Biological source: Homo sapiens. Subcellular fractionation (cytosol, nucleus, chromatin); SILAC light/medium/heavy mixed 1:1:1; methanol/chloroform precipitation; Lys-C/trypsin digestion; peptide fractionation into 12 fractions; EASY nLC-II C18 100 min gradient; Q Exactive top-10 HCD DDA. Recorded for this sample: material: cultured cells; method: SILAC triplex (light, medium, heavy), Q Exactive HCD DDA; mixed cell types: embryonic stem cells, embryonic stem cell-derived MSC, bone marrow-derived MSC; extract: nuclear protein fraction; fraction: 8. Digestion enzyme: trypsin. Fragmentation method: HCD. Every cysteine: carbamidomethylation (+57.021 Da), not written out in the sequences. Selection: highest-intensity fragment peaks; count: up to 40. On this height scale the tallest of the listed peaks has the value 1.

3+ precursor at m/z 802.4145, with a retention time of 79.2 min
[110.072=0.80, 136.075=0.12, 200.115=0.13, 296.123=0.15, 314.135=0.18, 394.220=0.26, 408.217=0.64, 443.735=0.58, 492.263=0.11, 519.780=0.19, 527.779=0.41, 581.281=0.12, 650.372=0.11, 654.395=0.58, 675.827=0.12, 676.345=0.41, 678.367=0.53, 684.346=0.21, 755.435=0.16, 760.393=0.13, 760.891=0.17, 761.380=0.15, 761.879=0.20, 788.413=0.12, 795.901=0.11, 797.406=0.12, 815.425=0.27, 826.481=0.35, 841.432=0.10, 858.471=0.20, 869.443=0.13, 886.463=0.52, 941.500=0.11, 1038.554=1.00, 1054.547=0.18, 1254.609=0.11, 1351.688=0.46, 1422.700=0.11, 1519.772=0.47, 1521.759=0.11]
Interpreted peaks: {"654.395": "y6", "755.435": "y7 +T", "826.481": "y8 +A", "941.500": "y9 +D", "1038.554": "y10 +P", "519.780": "y10++", "1254.609": "y12 +SE", "1351.688": "y13 +P", "676.345": "y13++", "1422.700": "y14 +A", "1519.772": "y15 +P", "760.393": "y15++", "795.901": "y16++ +A", "200.115": "b1 +(carb)-R", "678.367": "b6", "815.425": "b7 +H", "408.217": "b7++", "886.463": "b8 +A", "443.735": "b8++", "492.263": "b9++ +P", "1054.547": "b10 +A", "527.779": "b10++", "684.346": "b13++ +PSE", "797.406": "b7-H2O", "869.443": "b8-NH3", "675.827": "b13-NH3++", "650.372": "a6", "858.471": "a8", "296.123": "internal PSE-H2O", "314.135": "internal PSE", "110.072": "H immonium", "760.891": "y15++ isotope"}
Possible identities:
1. (carb)-RPVPNAHAPAPSEPDATPLPTAR	99%
Precursor mass error: -1.3 ppm
Explained intensity: 89%
Cleavages seen: 12 of 22
Organism: Homo sapiens
Measured neutral mass: 2404.222 Da